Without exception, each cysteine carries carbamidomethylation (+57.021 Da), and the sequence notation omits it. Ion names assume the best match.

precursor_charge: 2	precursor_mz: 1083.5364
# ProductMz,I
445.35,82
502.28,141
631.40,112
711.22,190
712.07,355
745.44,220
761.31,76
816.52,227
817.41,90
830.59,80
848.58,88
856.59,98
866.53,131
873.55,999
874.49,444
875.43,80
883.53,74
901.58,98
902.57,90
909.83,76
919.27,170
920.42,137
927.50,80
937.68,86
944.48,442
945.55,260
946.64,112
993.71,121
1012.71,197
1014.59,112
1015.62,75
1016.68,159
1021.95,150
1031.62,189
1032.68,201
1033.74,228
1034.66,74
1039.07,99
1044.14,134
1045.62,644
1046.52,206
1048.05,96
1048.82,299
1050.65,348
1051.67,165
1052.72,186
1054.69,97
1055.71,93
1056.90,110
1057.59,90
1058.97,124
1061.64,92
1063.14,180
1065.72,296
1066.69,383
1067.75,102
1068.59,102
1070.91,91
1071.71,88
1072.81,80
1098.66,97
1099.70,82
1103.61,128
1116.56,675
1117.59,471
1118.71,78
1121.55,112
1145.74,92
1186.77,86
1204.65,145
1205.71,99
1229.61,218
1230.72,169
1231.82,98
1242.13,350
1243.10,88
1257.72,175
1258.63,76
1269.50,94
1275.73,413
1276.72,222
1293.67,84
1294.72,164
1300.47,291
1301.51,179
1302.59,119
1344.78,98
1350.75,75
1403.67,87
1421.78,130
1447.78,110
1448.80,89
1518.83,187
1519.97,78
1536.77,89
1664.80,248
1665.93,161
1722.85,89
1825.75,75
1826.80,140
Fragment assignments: 445.35 [y(4)], 502.28 [y(5)], 631.40 [y(6)], 745.44 [y(7)], 816.52 [y(8)], 817.41 [y(8) isotope], 848.58 [b(9)-H2O], 866.53 [b(9)], 873.55 [y(9)], 874.49 [y(9) isotope], 927.50 [y(10)-NH3], 937.68 [b(10)], 944.48 [y(10)], 945.55 [y(10) isotope], 1032.68 [b(11)-H2O], 1045.62 [y(11)], 1046.52 [y(11) isotope], 1050.65 [b(11)], 1051.67 [b(11) isotope], 1103.61 [b(12)-H2O], 1116.56 [y(12)], 1117.59 [y(12) isotope], 1121.55 [b(12)], 1204.65 [b(13)-H2O], 1205.71 [b(13)-H2O isotope], 1229.61 [y(13)], 1230.72 [y(13) isotope], 1275.73 [b(14)-H2O], 1276.72 [b(14)-H2O isotope], 1293.67 [b(14)], 1350.75 [b(15)], 1421.78 [b(16)], 1447.78 [y(15)], 1448.80 [y(15) isotope], 1518.83 [y(16)], 1519.97 [y(16) isotope], 1664.80 [b(18)], 1665.93 [b(18) isotope]
Candidate: STLSATSAFAIATAGANEGPSNK (99%)
Modified residues: none
Elemental formula: C91H148N26O35
Calculated monoisotopic mass: 2165.0600 Da
Intensity explained: 51%
Bonds covered: 13 of 22
Organism: Mus musculus

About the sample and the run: Sampled organism(s): Mus musculus. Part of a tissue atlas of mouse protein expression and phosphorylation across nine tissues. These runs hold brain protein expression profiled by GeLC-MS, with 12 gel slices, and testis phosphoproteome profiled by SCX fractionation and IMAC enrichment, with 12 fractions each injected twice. Conditions of this sample: run type: fraction series; material: brain; extract: whole proteome, in-gel tryptic digest; fraction: 4. The digestion used trypsin. For these measurements the instrument was LTQ Orbitrap and fragmentation was done by CID. Low-resolution MS/MS; allow 0.5 m/z on fragment masses.